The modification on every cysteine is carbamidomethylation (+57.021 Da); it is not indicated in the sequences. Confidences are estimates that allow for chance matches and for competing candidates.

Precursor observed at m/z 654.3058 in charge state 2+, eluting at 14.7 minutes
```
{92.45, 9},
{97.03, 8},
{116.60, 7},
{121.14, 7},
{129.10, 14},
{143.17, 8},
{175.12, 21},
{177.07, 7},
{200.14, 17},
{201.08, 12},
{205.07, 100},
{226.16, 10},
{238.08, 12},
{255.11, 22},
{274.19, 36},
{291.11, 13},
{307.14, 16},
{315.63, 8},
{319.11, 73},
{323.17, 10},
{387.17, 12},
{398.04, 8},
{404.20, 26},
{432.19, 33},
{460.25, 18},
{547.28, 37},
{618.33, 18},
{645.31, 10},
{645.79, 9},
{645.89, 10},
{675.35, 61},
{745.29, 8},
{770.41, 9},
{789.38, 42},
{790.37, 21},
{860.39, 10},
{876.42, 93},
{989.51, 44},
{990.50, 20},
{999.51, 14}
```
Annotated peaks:
- y1 +R, 175.12
- y2 +V, 274.19
- y4 +GE, 460.25
- y5 +S, 547.28
- y6 +A, 618.33
- y7 +G, 675.35
- y8 +N, 789.38
- y9 +S, 876.42
- y10 +I, 989.51
- b2 +M[Oxidation]G, 205.07
- b3 +N, 319.11
- b4 +I, 432.19
- b3-CH4SO, 255.11
- a2, 177.07
- a3, 291.11
- a4, 404.20
- precursor-H2O(2+), 645.31
- precursor-NH3(2+), 645.79
Proposed peptide: M[Oxidation]GNISNGASGEVR (99%)
Chemical formula: C50H86N18O21S
Monoisotopic mass: 1306.5936 Da
Intensity explained: 73%
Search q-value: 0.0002
Observed mass: 1306.597 Da
Stretches of unproven order: M1-G2, G10-E11

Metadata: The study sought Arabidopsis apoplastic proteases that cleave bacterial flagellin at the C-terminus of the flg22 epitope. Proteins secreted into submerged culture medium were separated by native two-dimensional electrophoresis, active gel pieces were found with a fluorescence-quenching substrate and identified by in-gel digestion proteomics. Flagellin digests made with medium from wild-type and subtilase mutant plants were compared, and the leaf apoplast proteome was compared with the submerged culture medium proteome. The sample: organism: Arabidopsis thaliana; strain: Columbia; material: submerged culture medium; genotype: wild type; medium: B5 liquid medium with 1% sucrose; extract: Lys-C/trypsin digest. Proteins were subjected to digestion with trypsin. The fragmentation method was HCD, and the measurements were made on Q Exactive.